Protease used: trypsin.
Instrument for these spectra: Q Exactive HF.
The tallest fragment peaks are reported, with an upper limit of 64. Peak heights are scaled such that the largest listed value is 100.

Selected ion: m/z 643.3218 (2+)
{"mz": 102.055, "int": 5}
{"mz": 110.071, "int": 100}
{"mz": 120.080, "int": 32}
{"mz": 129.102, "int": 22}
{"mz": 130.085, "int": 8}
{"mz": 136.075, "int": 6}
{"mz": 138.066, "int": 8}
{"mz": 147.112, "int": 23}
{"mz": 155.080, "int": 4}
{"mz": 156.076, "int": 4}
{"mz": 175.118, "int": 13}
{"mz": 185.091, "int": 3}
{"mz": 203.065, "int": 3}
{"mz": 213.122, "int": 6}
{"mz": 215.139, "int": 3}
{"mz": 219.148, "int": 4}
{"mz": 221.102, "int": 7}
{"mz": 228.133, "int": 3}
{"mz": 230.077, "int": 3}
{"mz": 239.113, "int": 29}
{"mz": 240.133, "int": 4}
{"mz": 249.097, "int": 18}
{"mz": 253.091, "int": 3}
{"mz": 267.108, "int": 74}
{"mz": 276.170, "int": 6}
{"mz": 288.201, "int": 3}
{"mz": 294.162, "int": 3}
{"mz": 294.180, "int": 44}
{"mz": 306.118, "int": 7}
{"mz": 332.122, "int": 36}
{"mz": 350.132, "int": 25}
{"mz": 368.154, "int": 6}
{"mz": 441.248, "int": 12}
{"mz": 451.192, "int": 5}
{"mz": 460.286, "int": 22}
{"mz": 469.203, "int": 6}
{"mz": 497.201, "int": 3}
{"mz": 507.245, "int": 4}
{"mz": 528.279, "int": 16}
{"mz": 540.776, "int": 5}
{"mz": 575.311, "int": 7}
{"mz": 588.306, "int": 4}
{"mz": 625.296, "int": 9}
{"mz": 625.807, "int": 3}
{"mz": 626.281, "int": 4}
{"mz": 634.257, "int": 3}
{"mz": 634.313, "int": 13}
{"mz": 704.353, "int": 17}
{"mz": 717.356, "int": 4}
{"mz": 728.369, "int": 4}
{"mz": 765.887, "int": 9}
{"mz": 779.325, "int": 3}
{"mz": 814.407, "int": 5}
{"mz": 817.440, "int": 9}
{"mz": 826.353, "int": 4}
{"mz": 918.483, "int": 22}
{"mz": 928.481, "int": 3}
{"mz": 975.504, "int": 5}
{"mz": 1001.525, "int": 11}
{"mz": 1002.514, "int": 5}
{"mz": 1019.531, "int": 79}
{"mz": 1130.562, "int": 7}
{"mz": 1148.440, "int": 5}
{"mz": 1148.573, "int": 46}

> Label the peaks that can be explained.
175.118 → y1
460.286 → y4
575.311 → y5
704.353 → y6
817.440 → y7
918.483 → y8
1019.531 → y9
1148.573 → y10
267.108 → b2
368.154 → b3
469.203 → b4
826.353 → b7
1001.525 → y9-H2O
1130.562 → y10-H2O
249.097 → b2-H2O
451.192 → b4-H2O
239.113 → a2
634.313 → prec-H2O²⁺
215.139 → internal TI
102.055 → imm(E)
110.071 → imm(H)

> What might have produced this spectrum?
HETTIEDLTAR
ID confidence: 99%
Alternatives: none

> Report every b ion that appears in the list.
b2, b3, b4 and b7.

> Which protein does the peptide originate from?
GRIP and coiled-coil domain-containing protein 2-like (LOC116301995, A0A6P8IJG5, Actinia tenebrosa), residues 848 to 858.